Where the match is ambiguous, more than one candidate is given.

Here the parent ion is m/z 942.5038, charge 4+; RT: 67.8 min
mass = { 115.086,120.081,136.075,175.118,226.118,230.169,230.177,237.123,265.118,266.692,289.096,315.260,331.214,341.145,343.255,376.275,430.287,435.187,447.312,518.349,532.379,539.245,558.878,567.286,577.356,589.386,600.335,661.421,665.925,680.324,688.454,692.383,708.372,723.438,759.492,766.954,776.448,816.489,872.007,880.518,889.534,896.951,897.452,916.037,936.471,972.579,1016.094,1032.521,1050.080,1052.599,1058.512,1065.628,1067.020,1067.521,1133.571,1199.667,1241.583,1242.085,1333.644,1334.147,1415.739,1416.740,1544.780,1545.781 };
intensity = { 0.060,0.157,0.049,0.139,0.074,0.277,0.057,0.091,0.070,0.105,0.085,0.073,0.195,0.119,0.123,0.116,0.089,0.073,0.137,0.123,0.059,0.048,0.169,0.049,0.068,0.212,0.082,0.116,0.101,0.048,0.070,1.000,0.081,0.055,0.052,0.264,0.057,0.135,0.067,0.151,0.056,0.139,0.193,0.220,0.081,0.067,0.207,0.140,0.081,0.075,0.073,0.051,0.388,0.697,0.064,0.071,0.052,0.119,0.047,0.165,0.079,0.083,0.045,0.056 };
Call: TYSTINPTDGSVIC[+57.0215]QVSLAQVSDVDK[+229.1629]AVAAAK[+229.1629]
Assignment confidence: very high
Calculated mass: 3765.9865 Da; Precursor mass error: -0.1 ppm; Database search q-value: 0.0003; Organism: Mus musculus; Measured neutral mass: 3765.986 Da
Peak annotations: 136.08 is immonium Y | 230.17 is tag ion | 237.12 is a2 | 265.12 is b2 | 376.28 is y1 | 430.29 is y2-NH3 | 435.19 is b4-H2O | 447.31 is y2 | 518.35 is y3 | 558.88 is y7++ | 589.39 is y4 | 665.93 is y9++ | 680.32 is b6 | 688.45 is y5 | 723.44 is y10++ | 759.49 is y6 | 766.95 is y11++ | 816.49 is y12++ | 872.01 is y13-NH3++ | 880.52 is y13++ | 916.04 is y14++ | 972.58 is y15++ | 1016.09 is y16++ | 1065.63 is y17++

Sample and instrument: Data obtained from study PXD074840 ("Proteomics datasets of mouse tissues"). Species sampled: Mus musculus. Sample conditions: strain: C57BL/6N; sex: male and female mixed in TMT set. Enzyme used for proteolysis: trypsin. Acquisition details: instrument Orbitrap Exploris 240, fragmentation HCD.